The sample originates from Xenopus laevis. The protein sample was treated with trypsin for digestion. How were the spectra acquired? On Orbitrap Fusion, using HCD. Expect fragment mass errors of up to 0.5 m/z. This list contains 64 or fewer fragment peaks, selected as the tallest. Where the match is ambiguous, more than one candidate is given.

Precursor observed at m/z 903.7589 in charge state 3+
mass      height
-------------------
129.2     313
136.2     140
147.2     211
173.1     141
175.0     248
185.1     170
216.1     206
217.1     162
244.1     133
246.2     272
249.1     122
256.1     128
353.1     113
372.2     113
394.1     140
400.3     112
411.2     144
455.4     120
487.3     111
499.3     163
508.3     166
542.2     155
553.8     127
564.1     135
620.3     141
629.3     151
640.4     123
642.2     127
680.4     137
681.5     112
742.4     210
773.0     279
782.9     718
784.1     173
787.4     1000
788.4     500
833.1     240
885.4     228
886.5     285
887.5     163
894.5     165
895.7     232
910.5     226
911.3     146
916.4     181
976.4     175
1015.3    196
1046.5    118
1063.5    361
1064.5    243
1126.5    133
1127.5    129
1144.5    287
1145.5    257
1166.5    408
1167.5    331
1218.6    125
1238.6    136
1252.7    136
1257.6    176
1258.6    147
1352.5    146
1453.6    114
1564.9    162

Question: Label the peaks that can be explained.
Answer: {"129.2": "y1-H2O", "136.2": "Imm-Y", "147.2": "y1", "246.2": "y2", "372.2": "b3", "394.1": "y7^2", "487.3": "y4-H2O", "508.3": "b9^2", "629.3": "b5", "742.4": "b6", "782.9": "y14^2", "787.4": "y7", "788.4": "y7 isotope", "910.5": "b8-H2O", "916.4": "y8", "1046.5": "y9-NH3 or b19^2", "1063.5": "y9", "1064.5": "y9 isotope", "1126.5": "b10-H2O", "1144.5": "b10", "1145.5": "b10 isotope", "1166.5": "y10", "1167.5": "y10 isotope", "1257.6": "b11", "1258.6": "b11 isotope"}

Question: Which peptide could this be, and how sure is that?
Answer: AYHEQLSVSEITNACFEPANQMVK
Confidence: 99%
Close rivals: none

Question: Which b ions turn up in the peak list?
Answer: b3, b5, b6, b9, b10 and b11.

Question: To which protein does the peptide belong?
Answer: Tubulin alpha chain (tuba4a.S, A0A8J0TSW8), residues 284 to 307 (shared; other genes: 8).